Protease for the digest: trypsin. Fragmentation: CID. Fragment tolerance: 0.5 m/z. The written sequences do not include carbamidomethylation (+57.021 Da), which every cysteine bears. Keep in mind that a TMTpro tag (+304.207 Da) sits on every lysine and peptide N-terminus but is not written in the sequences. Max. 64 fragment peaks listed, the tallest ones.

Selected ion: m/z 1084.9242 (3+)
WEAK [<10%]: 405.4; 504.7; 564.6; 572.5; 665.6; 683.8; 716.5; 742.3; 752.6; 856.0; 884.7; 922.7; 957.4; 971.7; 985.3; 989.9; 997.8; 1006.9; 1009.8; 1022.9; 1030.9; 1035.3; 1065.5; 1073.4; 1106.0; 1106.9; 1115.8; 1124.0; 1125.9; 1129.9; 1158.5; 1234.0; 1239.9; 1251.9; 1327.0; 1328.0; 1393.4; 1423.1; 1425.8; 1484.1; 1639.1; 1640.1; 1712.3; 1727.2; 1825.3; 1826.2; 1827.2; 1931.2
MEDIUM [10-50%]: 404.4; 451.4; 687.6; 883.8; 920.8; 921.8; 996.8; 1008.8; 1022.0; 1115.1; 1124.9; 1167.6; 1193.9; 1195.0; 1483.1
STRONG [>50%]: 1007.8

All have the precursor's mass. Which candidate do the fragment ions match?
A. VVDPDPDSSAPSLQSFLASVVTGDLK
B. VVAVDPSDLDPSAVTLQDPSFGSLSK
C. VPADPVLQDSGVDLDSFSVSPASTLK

The answer is C. Matched b and y ions stand at 7 for A, 5 for B and 20 for C.

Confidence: 99%
Labelled peaks: b1 404.4; b1 iso1 405.4; y1 451.4; y7 2+ 504.7; y2 564.6; b3 572.5; y3 665.6; b4 687.6; y4 752.6; b6 883.8; b6 iso1 884.7; y6 920.8; y6 iso1 921.8; b16 2+ 957.4; y7-H2O 989.9; b7 996.8; b7 iso1 997.8; y7 1007.8; y7 iso1 1008.8; b17-H2O 2+ 1022.0; b17 2+ 1030.9; y8 1106.9; b19 2+ 1124.0; b8 1124.9; b8 iso1 1125.9; b20-H2O 2+ 1158.5; b20 2+ 1167.6; y9 1193.9; y9 iso1 1195.0; b9 1239.9; b10 1327.0; b10 iso1 1328.0; b12 1483.1; b12 iso1 1484.1; y13-NH3 1639.1; y13-NH3 iso1 1640.1; b15 1826.2; b15 iso1 1827.2